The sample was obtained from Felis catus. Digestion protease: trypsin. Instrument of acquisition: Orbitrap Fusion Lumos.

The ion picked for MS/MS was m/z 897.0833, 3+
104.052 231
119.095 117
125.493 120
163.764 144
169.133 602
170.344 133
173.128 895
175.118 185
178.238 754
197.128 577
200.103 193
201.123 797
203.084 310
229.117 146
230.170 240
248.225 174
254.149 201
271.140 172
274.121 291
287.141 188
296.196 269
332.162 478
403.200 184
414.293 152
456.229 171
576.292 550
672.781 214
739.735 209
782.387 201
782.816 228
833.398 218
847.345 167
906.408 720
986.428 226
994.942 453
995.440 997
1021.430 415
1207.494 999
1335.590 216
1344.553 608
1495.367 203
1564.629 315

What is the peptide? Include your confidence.
SIMAAAGVPVVEGYHGEDQSDQC(+57.02)LR
Confidence: 0.99
Next best: none in contention

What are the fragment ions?
  104.052 imm. M
  169.133 internal VP-28
  173.128 a2
  175.118 y1
  197.128 internal VP
  200.103 internal AAG
  201.123 b2
  203.084 internal MA
  229.117 internal VE
  254.149 internal GVP
  271.140 internal AAAG
  274.121 internal C(+57.02)L
  296.196 internal VPV
  332.162 b3
  403.200 b4
  456.229 b5-18
  576.292 y4
  672.781 y11(2+)
  782.816 y13(2+)
  847.345 y14(2+)
  906.408 y7
  986.428 y17-17(2+)
  994.942 y17(2+)
  995.440 y17(2+) iso1
  1021.430 y8
  1207.494 y10
  1344.553 y11
  1564.629 y13

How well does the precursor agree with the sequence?
Calc. m/z 897.0830, error +0.3 ppm.